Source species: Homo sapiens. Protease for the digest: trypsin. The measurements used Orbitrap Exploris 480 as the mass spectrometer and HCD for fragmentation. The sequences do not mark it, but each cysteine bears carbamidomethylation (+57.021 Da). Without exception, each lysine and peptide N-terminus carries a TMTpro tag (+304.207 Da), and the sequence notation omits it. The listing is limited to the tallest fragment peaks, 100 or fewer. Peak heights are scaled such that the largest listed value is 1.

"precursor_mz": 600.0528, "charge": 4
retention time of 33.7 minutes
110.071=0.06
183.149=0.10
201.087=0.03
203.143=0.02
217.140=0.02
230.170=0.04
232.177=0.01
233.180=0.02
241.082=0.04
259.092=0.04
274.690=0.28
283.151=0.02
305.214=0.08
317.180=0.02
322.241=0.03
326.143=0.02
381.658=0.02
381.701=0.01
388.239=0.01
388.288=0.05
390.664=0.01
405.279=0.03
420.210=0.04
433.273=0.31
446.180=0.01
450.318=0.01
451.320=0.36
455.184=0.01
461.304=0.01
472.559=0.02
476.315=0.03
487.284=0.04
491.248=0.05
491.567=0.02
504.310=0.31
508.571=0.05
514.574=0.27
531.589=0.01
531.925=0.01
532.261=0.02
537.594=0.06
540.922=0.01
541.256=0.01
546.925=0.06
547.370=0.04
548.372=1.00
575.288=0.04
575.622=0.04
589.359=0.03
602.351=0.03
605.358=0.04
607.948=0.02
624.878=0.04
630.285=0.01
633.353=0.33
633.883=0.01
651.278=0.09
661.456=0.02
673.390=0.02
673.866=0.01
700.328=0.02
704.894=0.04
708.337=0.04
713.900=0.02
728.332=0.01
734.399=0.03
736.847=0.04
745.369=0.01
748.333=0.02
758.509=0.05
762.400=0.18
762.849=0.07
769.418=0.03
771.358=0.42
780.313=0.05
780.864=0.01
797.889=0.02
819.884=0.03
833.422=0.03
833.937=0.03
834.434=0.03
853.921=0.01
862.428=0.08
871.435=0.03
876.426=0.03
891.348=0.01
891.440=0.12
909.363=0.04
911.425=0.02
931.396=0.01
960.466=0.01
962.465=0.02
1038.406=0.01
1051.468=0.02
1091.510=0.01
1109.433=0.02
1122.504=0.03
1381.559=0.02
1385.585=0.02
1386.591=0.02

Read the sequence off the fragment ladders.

Neutral mass 2396.182 Da (precursor m/z 600.0528, 4+).

Beginning at water plus a proton (19.018), read the y ions from the C-terminus:
y1 451.320: +432.302 = K(+304.21)
y2 548.372: +97.052 = P
y3 661.456: +113.084 = L/I
y4 758.509: +97.053 = P
MH+ - last y ion: 1638.68 = a gap of unknown composition

b ladder, starting at 1.007 for a proton, read from the N-terminus:
b1 433.273: +432.266 = Q with the terminal +304.21
b2 504.310: +71.037 = A
b3 633.353: +129.043 = E
b4 762.400: +129.047 = E
b5 891.440: +129.040 = E
b6 1051.468: +160.028 = C(+57.02)
b7 1122.504: +71.036 = A

From b 1122.504, y 758.509 and the neutral mass: 517.18 = a gap of unknown composition

Partial sequence: QAEEECA[517.18]PLPK. Leu and Ile weigh the same, so both are written L.

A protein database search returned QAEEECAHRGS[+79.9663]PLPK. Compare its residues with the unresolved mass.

HRGS[+79.9663] accounts for the 517.18 gap (calc. 517.180).
Its calculated mass is 2396.180 Da, and the precursor gives 2396.182.

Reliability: very high, 99%
Matched peaks:
- 110.071: immonium H
- 201.087: internal AE
- 241.082: internal EE-H2O
- 259.092: internal EE
- 274.690: y(2)²⁺
- 305.214: intact tag
- 405.279: a(1)
- 433.273: b(1)
- 451.320: y(1)
- 472.559: b(9)³⁺
- 476.315: a(2)
- 487.284: b(2)-NH3
- 491.567: b(10)³⁺
- 504.310: b(2)
- 548.372: y(2)
- 589.359: y(8)-H3PO4²⁺
- 605.358: a(3)
- 624.878: y(9)-H3PO4²⁺
- 630.285: b(8)²⁺
- 633.353: b(3)
- 661.456: y(3)
- 673.866: y(9)²⁺
- 704.894: y(10)-H3PO4²⁺
- 708.337: b(9)²⁺
- 728.332: b(10)-NH3²⁺
- 734.399: a(4)
- 736.847: b(10)²⁺
- 745.369: b(4)-NH3
- 758.509: y(4)
- 762.400: b(4)
- 769.418: y(11)-H3PO4²⁺
- 771.358: b(11)-H3PO4²⁺
- 819.884: b(12)-H3PO4²⁺
- 833.937: y(12)-H3PO4²⁺
- 834.434: y(12)-H3PO4²⁺ isotope
- 876.426: b(13)-H3PO4²⁺
- 891.440: b(5)
- 1051.468: b(6)
- 1122.504: b(7)